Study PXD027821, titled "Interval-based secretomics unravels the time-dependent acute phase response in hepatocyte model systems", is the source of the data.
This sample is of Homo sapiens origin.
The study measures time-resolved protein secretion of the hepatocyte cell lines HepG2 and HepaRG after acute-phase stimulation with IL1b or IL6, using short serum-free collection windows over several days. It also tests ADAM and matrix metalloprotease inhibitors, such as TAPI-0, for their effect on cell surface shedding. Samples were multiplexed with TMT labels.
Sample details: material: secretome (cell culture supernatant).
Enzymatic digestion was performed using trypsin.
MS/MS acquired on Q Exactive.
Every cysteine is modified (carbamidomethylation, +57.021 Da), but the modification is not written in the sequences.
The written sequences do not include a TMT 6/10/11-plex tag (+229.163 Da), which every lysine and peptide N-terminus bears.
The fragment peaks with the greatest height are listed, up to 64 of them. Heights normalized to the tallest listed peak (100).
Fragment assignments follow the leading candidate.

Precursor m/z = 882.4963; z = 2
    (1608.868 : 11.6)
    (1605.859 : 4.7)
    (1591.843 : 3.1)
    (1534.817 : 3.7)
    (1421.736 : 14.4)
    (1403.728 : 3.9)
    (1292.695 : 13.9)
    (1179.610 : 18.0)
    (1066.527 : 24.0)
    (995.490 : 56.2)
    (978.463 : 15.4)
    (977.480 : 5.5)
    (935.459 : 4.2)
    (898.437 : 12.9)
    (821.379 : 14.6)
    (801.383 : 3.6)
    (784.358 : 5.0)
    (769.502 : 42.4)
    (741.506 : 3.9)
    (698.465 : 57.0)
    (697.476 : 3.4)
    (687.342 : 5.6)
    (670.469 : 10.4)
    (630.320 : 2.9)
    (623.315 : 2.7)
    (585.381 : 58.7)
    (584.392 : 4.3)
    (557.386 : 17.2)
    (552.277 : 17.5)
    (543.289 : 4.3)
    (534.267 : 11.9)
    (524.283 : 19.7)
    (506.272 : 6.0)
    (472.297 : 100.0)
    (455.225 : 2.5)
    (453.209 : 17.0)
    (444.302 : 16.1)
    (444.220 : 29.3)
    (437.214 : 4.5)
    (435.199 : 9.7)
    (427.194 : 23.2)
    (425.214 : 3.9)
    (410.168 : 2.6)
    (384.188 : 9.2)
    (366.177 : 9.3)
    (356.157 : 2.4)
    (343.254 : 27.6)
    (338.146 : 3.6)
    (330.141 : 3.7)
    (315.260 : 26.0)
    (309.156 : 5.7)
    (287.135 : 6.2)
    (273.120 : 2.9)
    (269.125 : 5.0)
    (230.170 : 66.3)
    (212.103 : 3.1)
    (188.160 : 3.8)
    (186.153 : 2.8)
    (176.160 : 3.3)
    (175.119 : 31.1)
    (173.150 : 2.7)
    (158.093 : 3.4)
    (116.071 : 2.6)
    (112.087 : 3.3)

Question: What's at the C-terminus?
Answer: Residue: arginine (R).

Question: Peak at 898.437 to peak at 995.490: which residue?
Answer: Observed 97.053, residue mass 97.053, matched to proline (P).

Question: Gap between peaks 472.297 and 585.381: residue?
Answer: The gap amounts to 113.084; the matching residue is leucine or isoleucine (L/I) at residue mass 113.084.

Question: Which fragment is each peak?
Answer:
175.119: y1
444.220: y4
543.289: y5
630.320: y6
687.342: y7
801.383: y8
898.437: y9
995.490: y10
1066.527: y11
1179.610: y12
1292.695: y13
1421.736: y14
343.254: b1
472.297: b2
585.381: b3
698.465: b4
769.502: b5
158.093: y1-NH3
273.120: y2-NH3
330.141: y3-NH3
427.194: y4-NH3
784.358: y8-NH3
977.480: y10-H2O
978.463: y10-NH3
1403.728: y14-H2O
315.260: a1
444.302: a2
557.386: a3
670.469: a4
741.506: a5
212.103: int(PN)
269.125: int(PNG)
309.156: int(PPN)
356.157: int(PNGS)
366.177: int(PPNG)
453.209: int(PPNGS)
455.225: int(PNGSV)
552.277: int(PPNGSV)
112.087: imm. R-NH3
230.170: tag ion

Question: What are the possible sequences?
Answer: IEILAPPNGSVPGDR (firm, 99%)

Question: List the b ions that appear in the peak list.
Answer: b1, b2, b3, b4 and b5.

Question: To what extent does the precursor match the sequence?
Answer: Expected m/z 882.4963; deviation 0.0 ppm.

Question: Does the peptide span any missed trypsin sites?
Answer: Missed sites: 0.